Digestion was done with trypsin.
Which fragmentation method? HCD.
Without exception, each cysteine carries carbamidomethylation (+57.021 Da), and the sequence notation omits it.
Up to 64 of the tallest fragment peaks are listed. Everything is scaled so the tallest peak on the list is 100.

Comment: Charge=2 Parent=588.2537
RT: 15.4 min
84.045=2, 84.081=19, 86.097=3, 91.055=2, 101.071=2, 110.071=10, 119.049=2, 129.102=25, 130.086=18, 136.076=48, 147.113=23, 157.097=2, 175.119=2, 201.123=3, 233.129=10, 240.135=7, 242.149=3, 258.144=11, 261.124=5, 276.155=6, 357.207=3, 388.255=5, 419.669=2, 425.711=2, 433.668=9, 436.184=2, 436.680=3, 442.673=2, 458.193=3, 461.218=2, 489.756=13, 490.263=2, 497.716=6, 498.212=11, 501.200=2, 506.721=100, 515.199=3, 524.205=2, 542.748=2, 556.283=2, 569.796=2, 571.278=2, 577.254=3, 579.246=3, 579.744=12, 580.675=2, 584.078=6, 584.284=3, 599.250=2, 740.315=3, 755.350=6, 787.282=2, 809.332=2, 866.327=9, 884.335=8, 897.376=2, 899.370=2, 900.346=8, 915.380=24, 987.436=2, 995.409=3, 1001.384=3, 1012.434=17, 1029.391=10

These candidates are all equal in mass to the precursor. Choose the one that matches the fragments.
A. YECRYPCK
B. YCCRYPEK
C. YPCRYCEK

Best fit: C

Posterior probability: 99%
Peak assignments: 84.045 immonium E-H2O | 84.081 immonium K-NH3 | 129.102 y(1)-H2O+ | 130.086 y(1)-NH3+ | 136.076 immonium Y | 147.113 y(1)+ | 233.129 a(2)+ | 258.144 y(2)-H2O+ | 261.124 b(2)+ | 276.155 y(2)+ | 436.184 y(3)+ | 458.193 y(6)++ | 497.716 y(7)-H2O++ | 506.721 y(7)++ | 515.199 b(7)++ | 577.254 b(4)+ | 579.246 parent-H2O++ | 579.744 parent-NH3++ | 599.250 y(4)+ | 740.315 b(5)+ | 755.350 y(5)+ | 866.327 int(PCRYCE) | 897.376 y(6)-H2O+ | 900.346 b(6)+ | 915.380 y(6)+ | 995.409 y(7)-NH3+ | 1012.434 y(7)+ | 1029.391 b(7)+